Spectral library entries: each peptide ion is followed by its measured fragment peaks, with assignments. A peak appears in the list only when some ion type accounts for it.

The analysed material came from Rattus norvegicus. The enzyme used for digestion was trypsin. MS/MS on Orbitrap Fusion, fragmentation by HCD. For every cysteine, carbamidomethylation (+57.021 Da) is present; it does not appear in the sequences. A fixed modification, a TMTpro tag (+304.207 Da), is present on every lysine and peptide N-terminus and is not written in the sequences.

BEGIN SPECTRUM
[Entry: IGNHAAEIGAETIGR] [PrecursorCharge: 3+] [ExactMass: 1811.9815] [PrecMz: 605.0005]
Mass;height;Annotation
158.09;6;y1-NH3
175.12;16;y1
187.14;9;int. TI-CO
215.11;5;y2-NH3
215.14;8;int. TI
305.21;14;intact tag
354.71;4;b4-H2O^2
355.20;24;b4-NH3^2
363.71;79;b4^2
390.72;8;b5-NH3^2
399.23;40;b5^2
418.30;9;b1
426.24;7;b6-NH3^2
434.75;27;b6^2
446.27;11;y4
475.32;9;b2
490.76;4;b7-NH3^2
499.27;15;b7^2
561.37;9;a3
584.32;4;b9^2
589.36;100;b3
646.35;6;y6
703.37;38;y7
726.42;4;b4
816.46;23;y8
927.49;4;y9-H2O
945.50;20;y9
1016.54;39;y10
1087.57;16;y11
END SPECTRUM
Estimated probability: 0.99

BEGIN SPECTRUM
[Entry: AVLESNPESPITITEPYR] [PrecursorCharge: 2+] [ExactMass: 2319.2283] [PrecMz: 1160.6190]
Mass;height;Annotation
175.12;22;y1
294.18;7;int. PIT-H2O
296.12;4;int. PES-H2O
305.21;25;intact tag
312.19;5;int. PIT
314.13;8;int. PES
348.26;28;a1
376.25;100;b1
418.21;17;y3-NH3
435.23;49;y3
447.32;20;a2
475.32;80;b2
560.41;5;a3
564.28;5;y4
588.40;43;b3
665.33;15;y5
717.45;35;b4
776.48;4;a5
778.41;8;y6
786.47;5;b5-H2O
804.48;17;b5
879.46;7;y7
890.53;6;a6
900.51;10;b6-H2O
918.52;32;b6
1089.59;19;y9
1144.61;4;b8
1145.62;5;b8+i
1152.12;10;p-NH3^2
1176.62;12;y10
1402.72;19;y12
1403.73;33;y12+i
1603.80;8;y14
1604.80;13;y14+i
1732.83;5;y15
1733.84;7;y15+i
END SPECTRUM
Estimated probability: 0.99

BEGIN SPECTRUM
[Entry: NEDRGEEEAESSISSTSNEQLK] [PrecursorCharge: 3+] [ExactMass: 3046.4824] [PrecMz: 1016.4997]
Mass;height;Annotation
305.21;39;intact tag
419.26;12;b1
451.32;100;y1
548.30;9;b2
564.40;45;y2
567.77;11;b7^2
623.78;9;b8-NH3^2
663.33;16;b3
692.46;28;y3
732.33;34;b10^2
775.85;26;b11^2
810.36;32;b12-H2O^2
819.36;51;b12^2
821.50;20;y4
866.90;18;b13-H2O^2
875.90;13;b13^2
919.42;32;b14^2
935.55;13;y5
1010.49;17;p-H2O^3
1022.58;18;y6
1210.66;12;y8
1242.54;10;b20^2
1297.69;21;y9
1299.10;11;b21^2
END SPECTRUM
Estimated probability: 0.99

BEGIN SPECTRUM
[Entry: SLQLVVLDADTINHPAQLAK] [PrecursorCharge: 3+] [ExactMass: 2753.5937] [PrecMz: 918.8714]
Mass;height;Annotation
224.11;9;int. NH-CO
235.12;10;int. HP
242.15;8;int. LQ
252.11;12;int. NH
297.16;26;int. PAQ
305.21;31;intact tag
328.19;7;int. VLD
373.74;22;y4-NH3^2
392.25;32;b1
451.32;84;y1
466.30;7;y6^2
477.34;8;a2
481.28;6;int. PAQLA
505.33;15;b2
522.36;53;y2
591.85;11;y8^2
605.39;7;a3
633.39;60;b3
635.44;31;y3
718.48;5;a4
746.47;75;b4
763.50;15;y4
817.55;7;a5
834.54;19;y5
845.54;73;b5
912.51;7;b14^2
931.59;100;y6
944.61;45;b6
1057.69;11;b7
1068.65;11;y7
1172.72;15;b8
1182.69;9;y8
1358.78;7;b10
1359.79;10;b10+i
END SPECTRUM
Estimated probability: 0.99

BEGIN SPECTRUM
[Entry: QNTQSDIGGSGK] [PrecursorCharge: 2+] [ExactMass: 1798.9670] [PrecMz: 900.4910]
Mass;height;Annotation
305.21;64;intact tag
405.28;19;a1
433.27;50;b1
451.32;33;y1
508.34;26;y2
519.32;10;a2
547.32;33;b2
595.37;23;y3
620.37;14;a3
648.36;25;b3
652.39;24;y4
709.42;60;y5
776.42;29;b4
822.50;43;y6
863.45;12;b5
891.48;16;p-H2O^2
937.53;14;y7
960.46;10;b6-H2O
978.48;100;b6
1024.56;22;y8
1091.56;29;b7
1205.61;14;b9
END SPECTRUM
Estimated probability: 0.99

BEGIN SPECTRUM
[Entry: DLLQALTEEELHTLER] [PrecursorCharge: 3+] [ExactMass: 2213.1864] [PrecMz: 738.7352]
Mass;height;Annotation
157.13;4;int. AL-CO
175.12;22;y1
185.13;3;int. AL
187.14;4;int. LT-CO
197.13;6;int. LT-H2O
200.10;3;int. QA
203.10;6;int. TE-CO
213.09;3;int. TE-H2O
215.14;4;int. LT
231.10;7;int. TE
239.11;6;int. HT
241.08;4;int. EE-H2O
242.15;7;int. LQ
251.15;4;int. LH
259.09;6;int. EE
304.16;6;y2
305.21;6;intact tag
319.17;5;y5-H2O^2
328.18;8;y5^2
352.20;3;int. LHT
360.14;3;int. TEE
380.19;3;int. ELH
417.25;10;y3
420.24;41;b1
481.24;4;int. ELHT
505.33;5;a2
518.29;20;y4
533.33;100;b2
618.41;7;a3
637.34;3;y5-H2O
646.41;82;b3
655.35;25;y5
746.47;4;a4
768.44;17;y6
774.47;41;b4
817.51;4;a5
845.51;37;b5
897.48;16;y7
958.59;7;b6
1008.51;4;y8-H2O
1026.52;20;y8
1137.55;4;y9-H2O
1155.56;17;y9
1238.60;3;y10-H2O
1239.60;4;y10-H2O+i
1256.61;25;y10
1369.69;6;y11
1440.73;5;y12
1441.73;6;y12+i
END SPECTRUM
Estimated probability: 0.99